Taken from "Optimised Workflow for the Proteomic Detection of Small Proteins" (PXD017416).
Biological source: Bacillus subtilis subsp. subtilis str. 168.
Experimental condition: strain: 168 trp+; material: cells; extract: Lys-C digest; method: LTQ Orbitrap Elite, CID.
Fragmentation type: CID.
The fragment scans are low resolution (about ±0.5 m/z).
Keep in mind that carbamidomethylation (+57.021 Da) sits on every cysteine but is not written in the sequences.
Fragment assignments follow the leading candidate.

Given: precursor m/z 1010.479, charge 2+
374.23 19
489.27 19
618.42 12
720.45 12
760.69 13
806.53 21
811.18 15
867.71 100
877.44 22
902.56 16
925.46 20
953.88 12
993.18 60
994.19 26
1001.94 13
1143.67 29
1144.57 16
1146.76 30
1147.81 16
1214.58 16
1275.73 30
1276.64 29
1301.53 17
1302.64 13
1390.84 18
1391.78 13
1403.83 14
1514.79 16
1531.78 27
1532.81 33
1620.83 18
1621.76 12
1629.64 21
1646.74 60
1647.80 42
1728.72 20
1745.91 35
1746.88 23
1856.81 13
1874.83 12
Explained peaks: y3 (374.23) | y4 (489.27) | y5 (618.42) | y13^2 (760.69) | y7 (806.53) | y14^2 (811.18) | y15^2 (867.71) | y8 (877.44) | y17^2 (953.88) | b10 (1143.67) | b10 isotope (1144.57) | y10 (1146.76) | y10 isotope (1147.81) | b11 (1214.58) | y11 (1275.73) | y11 isotope (1276.64) | b12 (1301.53) | b12 isotope (1302.64) | y12 (1390.84) | y12 isotope (1391.78) | b14-NH3 (1514.79) | b14 (1531.78) | y14 (1620.83) | y14 isotope (1621.76) | b15-NH3 (1629.64) | b15 (1646.74) | b15 isotope (1647.80) | b16-NH3 (1728.72) | b16 (1745.91) | b16 isotope (1746.88) | b17-NH3 (1856.81)
Ranked matches:
* NGDITEDELRASTEDVQK | very high
PTMs: none | Monoisotopic mass: 2018.9393 Da | Share of listed intensity explained: 78% | Backbone bonds with an ion: 14 of 17 | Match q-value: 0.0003 | From protein: Ribosome-recycling factor (frr, P81101) | Order taken from the database: G2-D3, L9-R10, Q17-K18